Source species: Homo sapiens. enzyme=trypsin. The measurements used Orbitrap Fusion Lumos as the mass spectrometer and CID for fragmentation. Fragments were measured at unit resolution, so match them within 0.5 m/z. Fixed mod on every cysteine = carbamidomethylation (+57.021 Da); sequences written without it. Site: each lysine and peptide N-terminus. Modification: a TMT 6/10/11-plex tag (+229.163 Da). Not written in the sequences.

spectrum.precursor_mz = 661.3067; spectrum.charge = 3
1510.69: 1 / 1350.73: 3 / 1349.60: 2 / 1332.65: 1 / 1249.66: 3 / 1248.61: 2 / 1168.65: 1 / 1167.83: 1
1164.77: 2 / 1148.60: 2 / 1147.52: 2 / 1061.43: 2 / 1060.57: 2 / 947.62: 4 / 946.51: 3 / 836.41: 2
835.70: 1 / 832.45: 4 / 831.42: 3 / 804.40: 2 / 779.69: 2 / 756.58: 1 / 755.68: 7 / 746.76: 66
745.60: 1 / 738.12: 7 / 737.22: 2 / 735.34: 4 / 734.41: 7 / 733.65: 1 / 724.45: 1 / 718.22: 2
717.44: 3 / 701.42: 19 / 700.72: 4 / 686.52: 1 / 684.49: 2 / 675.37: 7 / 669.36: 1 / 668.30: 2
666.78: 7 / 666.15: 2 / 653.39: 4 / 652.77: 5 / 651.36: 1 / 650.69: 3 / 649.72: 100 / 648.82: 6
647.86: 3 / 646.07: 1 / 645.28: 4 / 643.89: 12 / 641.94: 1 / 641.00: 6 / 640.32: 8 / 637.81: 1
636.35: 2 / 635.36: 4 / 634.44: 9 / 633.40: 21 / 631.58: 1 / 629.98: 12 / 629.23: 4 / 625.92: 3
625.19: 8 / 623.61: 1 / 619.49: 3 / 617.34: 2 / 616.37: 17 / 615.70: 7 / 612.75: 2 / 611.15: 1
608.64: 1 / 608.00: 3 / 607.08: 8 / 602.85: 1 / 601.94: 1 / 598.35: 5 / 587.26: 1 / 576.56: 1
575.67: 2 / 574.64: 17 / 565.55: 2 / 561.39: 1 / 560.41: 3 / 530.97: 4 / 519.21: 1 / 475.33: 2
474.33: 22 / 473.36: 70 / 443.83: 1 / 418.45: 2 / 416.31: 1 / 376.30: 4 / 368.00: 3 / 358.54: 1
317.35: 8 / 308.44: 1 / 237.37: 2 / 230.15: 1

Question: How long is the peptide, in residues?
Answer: 12 residues in total.

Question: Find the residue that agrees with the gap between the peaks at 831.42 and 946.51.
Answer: Spacing 115.09 -> aspartate (D), residue mass 115.03.

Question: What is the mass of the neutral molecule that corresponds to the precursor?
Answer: That works out to 1980.898 Da: (m/z − 1.00728) × 3.

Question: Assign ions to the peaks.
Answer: y1 = 376.30, y5++ = 418.45, y2 = 473.36, y2 M+1 = 474.33, b6++ = 530.97, b7++ = 574.64, y3 = 633.40, y3 M+1 = 634.44, a3 = 640.32, b9++ = 675.37, y4-NH3 = 717.44, y4 = 734.41, y4 M+1 = 735.34, b10-H2O++ = 746.76, b4 = 831.42, b5 = 946.51

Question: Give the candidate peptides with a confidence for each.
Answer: DCYYDNSTTCPK
Probability: 0.99
Close rivals: none

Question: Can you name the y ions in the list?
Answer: y1, y2, y3, y4 and y5.

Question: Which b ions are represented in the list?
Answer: b4, b5, b6, b7 and b9.

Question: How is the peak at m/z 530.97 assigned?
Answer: The ion b6++ accounts for m/z 530.97: the first 6 residues (DCYYDN), charge 2+.

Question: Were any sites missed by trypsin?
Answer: Count: 0.